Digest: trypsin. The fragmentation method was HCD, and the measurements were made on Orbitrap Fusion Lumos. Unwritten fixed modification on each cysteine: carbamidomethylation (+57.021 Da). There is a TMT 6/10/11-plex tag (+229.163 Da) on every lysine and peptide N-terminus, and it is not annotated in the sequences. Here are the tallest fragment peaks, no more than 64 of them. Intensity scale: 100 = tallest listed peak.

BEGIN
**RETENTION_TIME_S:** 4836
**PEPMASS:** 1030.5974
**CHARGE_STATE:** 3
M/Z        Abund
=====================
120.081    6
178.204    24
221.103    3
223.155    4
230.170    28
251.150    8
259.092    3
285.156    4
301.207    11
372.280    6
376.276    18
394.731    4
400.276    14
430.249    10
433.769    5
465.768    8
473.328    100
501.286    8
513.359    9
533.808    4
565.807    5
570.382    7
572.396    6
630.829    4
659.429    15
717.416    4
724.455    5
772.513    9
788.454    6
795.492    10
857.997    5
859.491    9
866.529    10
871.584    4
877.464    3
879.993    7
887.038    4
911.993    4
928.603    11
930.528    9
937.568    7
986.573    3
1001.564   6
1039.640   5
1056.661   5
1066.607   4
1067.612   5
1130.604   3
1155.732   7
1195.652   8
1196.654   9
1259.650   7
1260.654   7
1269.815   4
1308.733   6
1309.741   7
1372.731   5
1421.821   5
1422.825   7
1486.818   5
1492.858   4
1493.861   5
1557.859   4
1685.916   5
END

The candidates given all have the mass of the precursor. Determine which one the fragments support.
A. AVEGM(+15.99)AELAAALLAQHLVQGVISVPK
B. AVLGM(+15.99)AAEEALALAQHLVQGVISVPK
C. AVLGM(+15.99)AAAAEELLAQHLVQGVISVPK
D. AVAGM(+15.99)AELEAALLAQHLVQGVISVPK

Choice C (AVLGM(+15.99)AAAAEELLAQHLVQGVISVPK). Number of matched b and y ions: 13 for A, 17 for B, 21 for C and 13 for D.

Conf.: firm, 99%
Assigned peaks: 223.16: HL-CO internal; 230.17: tag ion; 251.15: HL internal; 259.09: EE internal; 285.16: VQG internal; 301.21: b1; 372.28: a2; 376.28: y1; 400.28: b2; 473.33: y2; 513.36: b3; 570.38: b4; 572.40: y3; 659.43: y4; 717.42: b5; 724.46: b6-CH4SO; 772.51: y5; 788.45: b6; 795.49: b7-CH4SO; 859.49: b7; 866.53: b8-CH4SO; 871.58: y6; 928.60: y7; 930.53: b8; 937.57: b9-CH4SO; 1001.56: b9; 1039.64: y8-NH3; 1056.66: y8; 1066.61: b10-CH4SO; 1130.60: b10; 1155.73: y9; 1195.65: b11-CH4SO; 1196.65: b11-CH4SO iso1; 1259.65: b11; 1260.65: b11 iso1; 1308.73: b12-CH4SO; 1309.74: b12-CH4SO iso1; 1372.73: b12; 1421.82: b13-CH4SO; 1422.83: b13-CH4SO iso1; 1492.86: b14-CH4SO; 1493.86: b14-CH4SO iso1